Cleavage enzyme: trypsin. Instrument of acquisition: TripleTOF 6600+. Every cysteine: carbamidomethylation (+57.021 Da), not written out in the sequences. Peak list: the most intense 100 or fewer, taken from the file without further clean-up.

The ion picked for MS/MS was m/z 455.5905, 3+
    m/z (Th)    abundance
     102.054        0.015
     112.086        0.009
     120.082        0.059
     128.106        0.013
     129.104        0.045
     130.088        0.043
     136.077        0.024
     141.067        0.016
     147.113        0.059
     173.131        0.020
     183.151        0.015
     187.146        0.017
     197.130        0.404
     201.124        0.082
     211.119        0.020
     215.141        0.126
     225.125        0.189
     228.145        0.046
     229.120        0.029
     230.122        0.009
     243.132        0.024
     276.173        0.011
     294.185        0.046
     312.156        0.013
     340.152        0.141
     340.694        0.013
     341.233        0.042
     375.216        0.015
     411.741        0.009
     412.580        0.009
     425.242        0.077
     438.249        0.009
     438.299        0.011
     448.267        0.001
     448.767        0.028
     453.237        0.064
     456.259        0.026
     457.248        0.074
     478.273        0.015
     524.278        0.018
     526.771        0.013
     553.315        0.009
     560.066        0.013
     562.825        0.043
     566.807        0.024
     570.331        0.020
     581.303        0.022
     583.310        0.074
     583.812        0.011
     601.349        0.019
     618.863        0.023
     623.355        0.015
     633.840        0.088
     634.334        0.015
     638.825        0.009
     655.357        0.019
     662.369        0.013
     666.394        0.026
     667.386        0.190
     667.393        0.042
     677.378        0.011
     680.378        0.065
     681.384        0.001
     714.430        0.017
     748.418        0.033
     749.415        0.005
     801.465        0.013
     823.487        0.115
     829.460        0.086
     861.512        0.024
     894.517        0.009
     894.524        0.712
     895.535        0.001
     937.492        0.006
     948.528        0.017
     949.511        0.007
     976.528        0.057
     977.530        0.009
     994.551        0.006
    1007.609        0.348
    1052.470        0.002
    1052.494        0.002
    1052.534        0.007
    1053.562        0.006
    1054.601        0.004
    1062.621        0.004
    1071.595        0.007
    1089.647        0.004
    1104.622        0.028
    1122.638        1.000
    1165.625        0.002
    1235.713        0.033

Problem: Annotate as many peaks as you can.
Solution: 102.054 a1, 112.086 imm. R-NH3, 120.082 imm. F, 129.104 y1-H2O, 130.088 y1-NH3, 136.077 imm. Y, 147.113 y1, 201.124 int. LD-CO, 215.141 a2, 225.125 b2-H2O, 228.145 int. AR, 229.120 int. LD, 230.122 int. LD 13C, 243.132 b2, 276.173 y2-H2O, 294.185 y2, 340.152 b3-H2O, 340.694 b6-H2O²⁺, 341.233 int. LAR, 412.580 y10³⁺, 453.237 b4-H2O, 456.259 int. DLAR, 457.248 y3, 524.278 b5-H2O, 570.331 y4, 667.386 y5, 680.378 b6-H2O, 681.384 b6-H2O 13C, 823.487 y6, 894.524 y7, 895.535 y7 13C, 1007.609 y8, 1071.595 b9, 1104.622 y9-H2O, 1122.638 y9, 1235.713 y10

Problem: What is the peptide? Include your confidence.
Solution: ELDLARPIYFK
Assignment confidence: firm, 99%